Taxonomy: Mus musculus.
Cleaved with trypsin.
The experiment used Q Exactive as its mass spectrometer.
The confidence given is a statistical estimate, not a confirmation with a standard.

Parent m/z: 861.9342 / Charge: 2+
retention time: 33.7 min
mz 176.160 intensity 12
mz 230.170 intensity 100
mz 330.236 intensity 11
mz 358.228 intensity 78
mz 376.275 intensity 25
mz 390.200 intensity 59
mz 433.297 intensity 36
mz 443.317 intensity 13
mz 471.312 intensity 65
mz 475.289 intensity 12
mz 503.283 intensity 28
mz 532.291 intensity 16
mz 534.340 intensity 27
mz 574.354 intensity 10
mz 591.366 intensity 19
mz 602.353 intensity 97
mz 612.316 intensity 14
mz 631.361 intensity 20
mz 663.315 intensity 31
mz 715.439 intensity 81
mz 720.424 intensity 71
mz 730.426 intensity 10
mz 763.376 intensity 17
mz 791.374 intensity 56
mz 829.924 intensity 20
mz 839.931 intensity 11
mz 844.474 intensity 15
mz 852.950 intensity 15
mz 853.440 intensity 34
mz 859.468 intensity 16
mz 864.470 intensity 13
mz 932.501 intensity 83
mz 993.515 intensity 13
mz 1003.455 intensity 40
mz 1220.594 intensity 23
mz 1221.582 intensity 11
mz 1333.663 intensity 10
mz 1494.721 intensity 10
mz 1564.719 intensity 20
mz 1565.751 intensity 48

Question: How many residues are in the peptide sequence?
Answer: Number of residues: 10.

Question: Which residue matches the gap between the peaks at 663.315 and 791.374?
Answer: That is a gap of 128.059, so it matches glutamine (Q) (residue mass 128.059).

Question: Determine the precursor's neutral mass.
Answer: By the relation M = (m/z − 1.00728) × 2, M is 1721.854 Da.

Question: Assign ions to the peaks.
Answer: 376.275 (y1), 433.297 (y2), 534.340 (y3), 720.424 (y4), 932.501 (y6), 1220.594 (y8), 1333.663 (y9), 390.200 (b1), 503.283 (b2), 663.315 (b3), 791.374 (b4), 1003.455 (b6), 475.289 (a2), 763.376 (a4), 230.170 (whole tag)

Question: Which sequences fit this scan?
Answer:
#1 [TMT6plex]-C[Carbamidomethyl]IC[Carbamidomethyl]QPDWTGK[TMT6plex]: 99%